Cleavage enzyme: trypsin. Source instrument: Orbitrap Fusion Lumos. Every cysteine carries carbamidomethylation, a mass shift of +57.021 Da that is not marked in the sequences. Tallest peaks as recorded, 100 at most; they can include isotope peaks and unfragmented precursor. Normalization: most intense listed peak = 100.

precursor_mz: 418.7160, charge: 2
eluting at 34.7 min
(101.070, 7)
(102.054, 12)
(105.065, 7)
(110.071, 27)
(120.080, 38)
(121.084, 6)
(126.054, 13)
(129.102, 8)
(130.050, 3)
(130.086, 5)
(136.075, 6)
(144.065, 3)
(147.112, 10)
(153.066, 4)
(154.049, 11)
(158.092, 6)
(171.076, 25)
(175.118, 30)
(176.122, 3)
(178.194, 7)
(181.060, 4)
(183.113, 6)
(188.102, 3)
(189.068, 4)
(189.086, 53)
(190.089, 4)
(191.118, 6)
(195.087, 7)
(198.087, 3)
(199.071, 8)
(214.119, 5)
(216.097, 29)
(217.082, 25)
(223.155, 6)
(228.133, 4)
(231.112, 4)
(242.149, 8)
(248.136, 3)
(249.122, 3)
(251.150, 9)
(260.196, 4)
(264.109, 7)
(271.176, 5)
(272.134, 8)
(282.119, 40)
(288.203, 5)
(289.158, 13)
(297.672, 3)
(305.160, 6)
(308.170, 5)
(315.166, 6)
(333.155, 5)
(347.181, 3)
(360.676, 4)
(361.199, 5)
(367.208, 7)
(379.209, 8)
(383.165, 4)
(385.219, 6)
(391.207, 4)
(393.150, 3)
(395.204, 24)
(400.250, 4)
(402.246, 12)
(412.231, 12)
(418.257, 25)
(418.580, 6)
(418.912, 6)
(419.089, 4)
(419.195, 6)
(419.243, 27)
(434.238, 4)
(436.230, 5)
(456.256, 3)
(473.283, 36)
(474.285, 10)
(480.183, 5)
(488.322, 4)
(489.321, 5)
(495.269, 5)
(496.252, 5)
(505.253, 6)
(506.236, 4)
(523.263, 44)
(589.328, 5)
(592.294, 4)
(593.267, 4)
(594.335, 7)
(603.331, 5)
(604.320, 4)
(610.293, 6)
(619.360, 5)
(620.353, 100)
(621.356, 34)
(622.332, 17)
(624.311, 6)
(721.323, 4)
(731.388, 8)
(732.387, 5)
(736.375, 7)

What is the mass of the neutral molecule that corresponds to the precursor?
835.417 Da, i.e. (m/z − 1.00728) × 2.

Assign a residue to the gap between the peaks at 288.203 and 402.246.
The distance between the peaks is 114.043, which fits the residue mass of asparagine (N), 114.043.

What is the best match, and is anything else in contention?
SEFANLR
How sure: 99%
Alternatives: none in contention

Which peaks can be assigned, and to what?
  620.353 y5
  189.086 a2
  120.080 Imm-F
  473.283 y4
  621.356 y5 iso1
  175.118 y1
  217.082 b2
  102.054 Imm-E
  402.246 y3
  474.285 y4 iso1
  731.388 y6-18
  199.071 b2-18
  385.219 y3-17
  121.084 Imm-F iso1
  158.092 y1-17
  288.203 y2
  732.387 y6-18 iso1
  333.155 internal FAN
  271.176 y2-17
  603.331 y5-17
  190.089 a2 iso1
  176.122 y1 iso1
  456.256 y4-17

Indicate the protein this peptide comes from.
Coiled-coil domain-containing protein 90B, mitochondrial (CCDC90B, Q9GZT6), residues 132 to 138.

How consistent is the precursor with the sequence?
Against the calculated m/z of 418.7167, the error is -1.6 ppm.

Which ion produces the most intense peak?
m/z 620.353: y5, the last 5 residues (FANLR), charge 1+.

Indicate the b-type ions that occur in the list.
b2.